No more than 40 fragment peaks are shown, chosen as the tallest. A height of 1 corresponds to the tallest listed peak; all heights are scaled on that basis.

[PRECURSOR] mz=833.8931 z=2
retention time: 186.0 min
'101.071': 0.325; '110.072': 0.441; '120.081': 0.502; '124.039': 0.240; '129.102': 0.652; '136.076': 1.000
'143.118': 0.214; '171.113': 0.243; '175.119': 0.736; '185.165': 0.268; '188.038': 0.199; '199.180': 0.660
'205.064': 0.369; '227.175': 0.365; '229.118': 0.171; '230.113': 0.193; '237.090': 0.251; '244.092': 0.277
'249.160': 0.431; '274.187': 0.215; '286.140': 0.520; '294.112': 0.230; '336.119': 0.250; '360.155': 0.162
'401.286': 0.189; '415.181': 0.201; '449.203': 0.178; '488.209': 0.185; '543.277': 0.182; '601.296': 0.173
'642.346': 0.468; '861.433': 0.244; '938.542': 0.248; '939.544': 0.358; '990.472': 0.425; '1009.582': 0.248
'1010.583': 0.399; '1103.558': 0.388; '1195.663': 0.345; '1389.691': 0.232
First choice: VADEKVPFDQLMGM(+15.99)A
Est. probability: 0.98
Calculated monoisotopic mass: 1665.7742 Da
Backbone bonds with an ion: 7 of 14
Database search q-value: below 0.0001
Organism: Bordetella bronchiseptica
Observed mass: 1665.772 Da
Residues the ladder does not order: V1-A2, P7-M12, M14-A15
What each peak is: Imm-Q (101.071) | Imm-F (120.081) | a2 (143.118) | b2 (171.113) | y3-CH4SO (230.113) | y2 (237.090) | b3 (286.140) | y3 (294.112) | PFD internal (360.155) | b4 (415.181) | b5 (543.277) | PFDQL internal (601.296) | b6 (642.346)

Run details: Origin (species): Bordetella bronchiseptica. Sample details: material: cells; medium: Stainer-Scholte medium. Proteins were subjected to digestion with trypsin. Acquired on Q Exactive.